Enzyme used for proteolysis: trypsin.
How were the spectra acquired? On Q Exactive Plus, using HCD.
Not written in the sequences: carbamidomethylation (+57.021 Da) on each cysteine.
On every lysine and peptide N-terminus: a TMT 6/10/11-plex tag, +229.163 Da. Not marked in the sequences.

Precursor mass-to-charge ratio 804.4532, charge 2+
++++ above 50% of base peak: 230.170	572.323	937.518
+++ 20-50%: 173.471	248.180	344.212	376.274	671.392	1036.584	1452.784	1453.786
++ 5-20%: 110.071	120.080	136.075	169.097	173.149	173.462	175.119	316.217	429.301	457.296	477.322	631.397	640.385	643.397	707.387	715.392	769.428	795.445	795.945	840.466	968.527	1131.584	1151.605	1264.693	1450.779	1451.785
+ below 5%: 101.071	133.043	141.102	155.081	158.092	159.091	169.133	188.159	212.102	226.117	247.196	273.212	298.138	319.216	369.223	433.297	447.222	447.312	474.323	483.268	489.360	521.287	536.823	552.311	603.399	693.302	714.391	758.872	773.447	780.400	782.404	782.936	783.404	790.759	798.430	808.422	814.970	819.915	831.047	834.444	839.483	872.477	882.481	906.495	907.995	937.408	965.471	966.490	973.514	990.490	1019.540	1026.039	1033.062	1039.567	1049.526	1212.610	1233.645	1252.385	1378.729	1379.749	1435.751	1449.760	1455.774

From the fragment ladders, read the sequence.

Precursor m/z 804.4532 at 2+ works out to 1606.892 Da neutral mass.

y ladder from the C-terminus, baseline water + proton = 19.018:
y1 376.274: +357.256 = K(+229.16)
y2 477.322: +101.048 = T
y3 640.385: +163.063 = Y
y4 769.428: +129.043 = E
y5 840.466: +71.038 = A
y6 937.518: +97.052 = P
y7 1036.584: +99.066 = V
y8 1151.605: +115.021 = D
y9 1264.693: +113.088 = L/I
Whole peptide (MH+) minus the last y ion: 343.21 = N with the terminal +229.16

b ladder, starting at 1.007 for a proton, read from the N-terminus:
b1 344.212: +343.205 = N with the terminal +229.16
b2 457.296: +113.084 = L/I
b3 572.323: +115.027 = D
b4 671.392: +99.069 = V
b6 839.483: +168.091 = a gap, perhaps A + P
b7 968.527: +129.044 = E
b8 1131.584: +163.057 = Y
Mass difference, last b ion to MH+ minus H2O: 458.30 = a gap, perhaps K(+229.16) + T

The peptide matched here is NLDVPAEYTK; its mass is calculated as 1606.897 Da. Caveat: nothing in these steps tells L from I.

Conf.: 99%
Explained peaks: Y immonium 136.08 | int PA-CO 141.10 | int PA 169.10 | intact tag 230.17 | int PAE 298.14 | a(1) 316.22 | b(1) 344.21 | y(1) 376.27 | a(2) 429.30 | b(2) 457.30 | y(2) 477.32 | b(3) 572.32 | y(3) 640.39 | a(4) 643.40 | b(4) 671.39 | y(4) 769.43 | prec-H2O^2+ 795.45 | prec-NH3^2+ 795.95 | b(6) 839.48 | y(5) 840.47 | y(6) 937.52 | b(7) 968.53 | y(7) 1036.58 | b(8) 1131.58 | y(8) 1151.61 | y(9) 1264.69